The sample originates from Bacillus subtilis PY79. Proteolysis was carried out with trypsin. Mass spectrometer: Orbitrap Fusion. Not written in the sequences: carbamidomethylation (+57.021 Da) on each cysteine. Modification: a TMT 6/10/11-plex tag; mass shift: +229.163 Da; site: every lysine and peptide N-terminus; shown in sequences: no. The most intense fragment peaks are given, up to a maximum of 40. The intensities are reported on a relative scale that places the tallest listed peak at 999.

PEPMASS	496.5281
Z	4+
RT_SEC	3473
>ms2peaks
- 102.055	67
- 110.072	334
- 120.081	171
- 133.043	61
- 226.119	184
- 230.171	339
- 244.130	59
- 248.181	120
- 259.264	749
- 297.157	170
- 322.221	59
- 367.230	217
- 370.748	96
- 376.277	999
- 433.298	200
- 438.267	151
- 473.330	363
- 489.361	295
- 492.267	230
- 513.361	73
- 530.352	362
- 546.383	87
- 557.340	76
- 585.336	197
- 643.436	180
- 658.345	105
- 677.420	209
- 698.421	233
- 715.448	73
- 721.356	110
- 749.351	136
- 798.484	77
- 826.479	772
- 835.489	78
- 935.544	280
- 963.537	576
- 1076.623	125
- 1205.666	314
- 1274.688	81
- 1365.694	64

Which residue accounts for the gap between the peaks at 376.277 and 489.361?
The peaks are 113.084 apart, matching leucine or isoleucine (L/I) with residue mass 113.084.

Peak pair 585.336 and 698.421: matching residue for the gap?
The gap comes to 113.085. The residue that fits is leucine or isoleucine (L/I), residue mass 113.084.

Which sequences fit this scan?
HAFLQHIECEIK, 99%

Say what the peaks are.
y1 = 376.277, b5 = 826.479, b6 = 963.537, whole tag = 230.171, Imm-H = 110.072, b8 = 1205.666, y2 = 489.361, a6 = 935.544, b4 = 698.421, p-NH3 4+ = 492.267, b1 = 367.230, b3 = 585.336, Imm-F = 120.081, b2 = 438.267, b7 = 1076.623, a5 = 798.484, a3 = 557.340, Imm-E = 102.055, b9 = 1365.694, Imm-C(cam) = 133.043

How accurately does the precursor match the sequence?
From the calculated m/z, 496.5276, an error of +1.0 ppm follows.

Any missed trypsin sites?
None.

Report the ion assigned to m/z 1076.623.
That peak, m/z 1076.623, is b7: the first 7 residues (HAFLQHI), charge 1+.